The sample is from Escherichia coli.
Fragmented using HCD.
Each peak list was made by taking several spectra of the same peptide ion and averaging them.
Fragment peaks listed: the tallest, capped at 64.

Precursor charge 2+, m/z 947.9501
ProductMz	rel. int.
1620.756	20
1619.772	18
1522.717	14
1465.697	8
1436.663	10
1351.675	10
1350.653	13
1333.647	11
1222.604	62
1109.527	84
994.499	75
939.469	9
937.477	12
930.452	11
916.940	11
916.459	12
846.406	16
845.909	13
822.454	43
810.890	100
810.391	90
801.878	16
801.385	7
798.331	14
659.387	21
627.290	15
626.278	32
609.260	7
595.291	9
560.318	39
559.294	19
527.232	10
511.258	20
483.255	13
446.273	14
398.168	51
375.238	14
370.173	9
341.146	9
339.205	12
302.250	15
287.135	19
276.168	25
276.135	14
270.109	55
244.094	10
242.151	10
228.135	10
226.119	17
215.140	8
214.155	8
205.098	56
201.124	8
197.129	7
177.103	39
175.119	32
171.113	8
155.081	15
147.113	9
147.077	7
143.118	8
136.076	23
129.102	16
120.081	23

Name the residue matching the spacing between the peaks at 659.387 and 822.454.
The spacing of 163.067 matches tyrosine (Y), whose residue mass is 163.063.

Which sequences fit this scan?
GFAPGDQLDGDYVNAVTR
How sure: high, 99%
Also possible: none in contention

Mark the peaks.
y(15)^2+ M+1 810.890, y(15)^2+ 810.391, y(10) 1109.527, y(9) 994.499, y(11) 1222.604, b(2) 205.098, int PGD 270.109, int PGDQ 398.168, y(7) 822.454, a(2) 177.103, y(5) 560.318, y(1) 175.119, int PGDQLD 626.278, y(2) 276.168, immonium Y 136.076, immonium F 120.081, y(6) 659.387, int PGDQL 511.258, int APG 226.119, y(16)^2+ M+1 846.406, y(15)-NH3^2+ 801.878, int PG 155.081, int PGDQLD M+1 627.290, y(4) 446.273, y(14) 1522.717, b(3) 276.135, y(3) 375.238, y(16)^2+ 845.909, y(8) 937.477, y(12)-NH3 1333.647, int DQ 244.094, b(6)-H2O 527.232, int QL 242.151, int APGD 341.146, int VT 201.124, y(13) 1465.697, int AV 171.113, int QL-CO 214.155, int AV-CO 143.118, y(15)-H2O^2+ 801.385

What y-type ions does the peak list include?
y1, y2, y3, y4, y5, y6, y7, y8, y9, y10, y11, y13, y14, y15 and y16.